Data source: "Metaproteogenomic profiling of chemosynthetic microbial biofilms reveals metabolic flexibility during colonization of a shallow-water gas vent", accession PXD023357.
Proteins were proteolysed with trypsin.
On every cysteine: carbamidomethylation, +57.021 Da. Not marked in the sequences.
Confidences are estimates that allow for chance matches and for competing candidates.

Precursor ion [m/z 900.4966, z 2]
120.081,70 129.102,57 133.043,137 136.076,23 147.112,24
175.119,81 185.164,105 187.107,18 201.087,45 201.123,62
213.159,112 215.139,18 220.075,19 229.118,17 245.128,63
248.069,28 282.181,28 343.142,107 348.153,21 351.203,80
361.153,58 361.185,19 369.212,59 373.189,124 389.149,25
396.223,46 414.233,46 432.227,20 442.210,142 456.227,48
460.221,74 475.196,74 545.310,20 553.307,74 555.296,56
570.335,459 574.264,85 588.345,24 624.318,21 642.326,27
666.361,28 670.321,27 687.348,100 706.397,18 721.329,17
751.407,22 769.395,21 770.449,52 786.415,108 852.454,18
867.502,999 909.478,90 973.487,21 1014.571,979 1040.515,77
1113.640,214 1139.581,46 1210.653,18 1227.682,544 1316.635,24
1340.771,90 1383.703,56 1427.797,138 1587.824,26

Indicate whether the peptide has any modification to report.
No, there is none to report.

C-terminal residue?
Arginine, written R.

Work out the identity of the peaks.
- imm. F, 120.08
- imm. C(cam), 133.04
- y1, 175.12
- a2, 185.16
- int. SI, 201.12
- b2, 213.16
- int. CS-CO, 220.08
- int. FP, 245.13
- int. CS, 248.07
- int. ICS-H2O, 343.14
- int. ICS, 361.15
- int. NVF, 361.19
- b3, 373.19
- int. PQAV, 396.22
- int. SINV, 414.23
- a4, 432.23
- b4-H2O, 442.21
- b4, 460.22
- int. CSIN, 475.20
- y5-NH3, 553.31
- b5-H2O, 555.30
- y5, 570.34
- b6-NH3, 670.32
- b6, 687.35
- b7-NH3, 769.40
- y7, 770.45
- b7, 786.42
- y8, 867.50
- y9, 1014.57
- y10, 1113.64
- y11-NH3, 1210.65
- y11, 1227.68
- y12, 1340.77
- y13, 1427.80
- y14, 1587.82

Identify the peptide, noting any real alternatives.
VICSINVFPSIPQAVR
Confidence in the match: very strong

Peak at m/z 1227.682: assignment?
The ion y11 accounts for m/z 1227.682: the last 11 residues (NVFPSIPQAVR), charge 1+.

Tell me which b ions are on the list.
b2, b3, b4, b6 and b7.

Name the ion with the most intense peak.
m/z 867.502 corresponds to y8, i.e. the last 8 residues (PSIPQAVR), charge 1+.